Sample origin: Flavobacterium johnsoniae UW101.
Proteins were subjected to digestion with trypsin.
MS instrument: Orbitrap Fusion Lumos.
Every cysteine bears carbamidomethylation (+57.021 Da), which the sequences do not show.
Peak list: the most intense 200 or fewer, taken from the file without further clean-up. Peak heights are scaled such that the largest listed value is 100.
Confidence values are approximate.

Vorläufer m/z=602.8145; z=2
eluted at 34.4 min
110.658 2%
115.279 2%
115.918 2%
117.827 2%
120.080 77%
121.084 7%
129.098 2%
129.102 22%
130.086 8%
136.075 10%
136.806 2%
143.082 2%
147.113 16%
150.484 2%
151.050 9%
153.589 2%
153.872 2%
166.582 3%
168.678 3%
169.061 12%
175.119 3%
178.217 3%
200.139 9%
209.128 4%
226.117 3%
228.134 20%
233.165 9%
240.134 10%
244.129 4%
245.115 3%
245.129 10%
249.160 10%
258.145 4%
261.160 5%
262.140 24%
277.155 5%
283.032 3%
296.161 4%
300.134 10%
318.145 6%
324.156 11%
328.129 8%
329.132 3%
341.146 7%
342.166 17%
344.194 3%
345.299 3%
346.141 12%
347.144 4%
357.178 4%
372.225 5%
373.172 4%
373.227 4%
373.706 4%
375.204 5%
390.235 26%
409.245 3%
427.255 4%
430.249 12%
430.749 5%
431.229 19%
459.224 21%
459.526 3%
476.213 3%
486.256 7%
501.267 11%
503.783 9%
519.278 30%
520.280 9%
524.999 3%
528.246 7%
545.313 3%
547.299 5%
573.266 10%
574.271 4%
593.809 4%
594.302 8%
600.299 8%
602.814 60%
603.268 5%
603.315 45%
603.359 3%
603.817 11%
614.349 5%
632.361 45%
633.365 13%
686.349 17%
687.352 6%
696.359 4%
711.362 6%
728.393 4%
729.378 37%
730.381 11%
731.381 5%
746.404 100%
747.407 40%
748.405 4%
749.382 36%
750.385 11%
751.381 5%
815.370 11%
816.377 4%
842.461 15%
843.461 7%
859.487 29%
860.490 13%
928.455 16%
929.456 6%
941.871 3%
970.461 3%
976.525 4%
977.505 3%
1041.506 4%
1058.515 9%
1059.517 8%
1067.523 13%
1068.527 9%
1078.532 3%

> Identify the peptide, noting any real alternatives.
[Gln->pyro-Glu]-QSFLNLEKDK
Match probability: 99%
Could also be: -

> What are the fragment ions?
147.11 (y(1)+); 262.14 (y(2)+); 390.24 (y(3)+); 519.28 (y(4)+); 632.36 (y(5)+); 746.40 (y(6)+); 373.71 (y(6)++); 859.49 (y(7)+); 430.25 (y(7)++); 503.78 (y(8)++); 547.30 (y(9)++); 346.14 (b(3)+); 459.22 (b(4)+); 573.27 (b(5)+); 686.35 (b(6)+); 1058.52 (b(9)+); 129.10 (y(1)-H2O+); 130.09 (y(1)-NH3+); 244.13 (y(2)-H2O+); 245.12 (y(2)-NH3+); 372.23 (y(3)-H2O+); 501.27 (y(4)-H2O+); 614.35 (y(5)-H2O+); 728.39 (y(6)-H2O+); 729.38 (y(6)-NH3+); 842.46 (y(7)-NH3+); 328.13 (b(3)-H2O+); 318.15 (a(3)+); 431.23 (a(4)+); 593.81 (parent-H2O++); 594.30 (parent-NH3++); 602.81 (parent++); 200.14 (internal LN-CO); 228.13 (internal LN); 233.17 (internal FL-CO); 240.13 (internal EK-H2O); 258.15 (internal EK); 261.16 (internal FL); 357.18 (internal NLE); 373.17 (internal EKD); 375.20 (internal FLN); 486.26 (internal LEKD); 120.08 (immonium F); 121.08 (immonium F iso1); 329.13 (b(3)-H2O+ iso1); 347.14 (b(3)+ iso1); 430.75 (y(7)++ iso1); 520.28 (y(4)+ iso1); 574.27 (b(5)+ iso1); 603.32 (parent++ iso1); 603.82 (parent++ iso2); 633.37 (y(5)+ iso1); 687.35 (b(6)+ iso1); 730.38 (y(6)-NH3+ iso1); 731.38 (y(6)-NH3+ iso2); 747.41 (y(6)+ iso1); 748.41 (y(6)+ iso2); 843.46 (y(7)-NH3+ iso1); 860.49 (y(7)+ iso1); 1059.52 (b(9)+ iso1)

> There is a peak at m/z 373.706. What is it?
What appears at m/z 373.706 is y(6)++, namely the last 6 residues (NLEKDK), charge 2+.

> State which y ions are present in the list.
y1, y2, y3, y4, y5, y6, y7, y8 and y9.

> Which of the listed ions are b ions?
b3, b4, b5, b6 and b9.

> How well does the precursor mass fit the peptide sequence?
Error +0.7 ppm vs. calculated m/z 602.8141.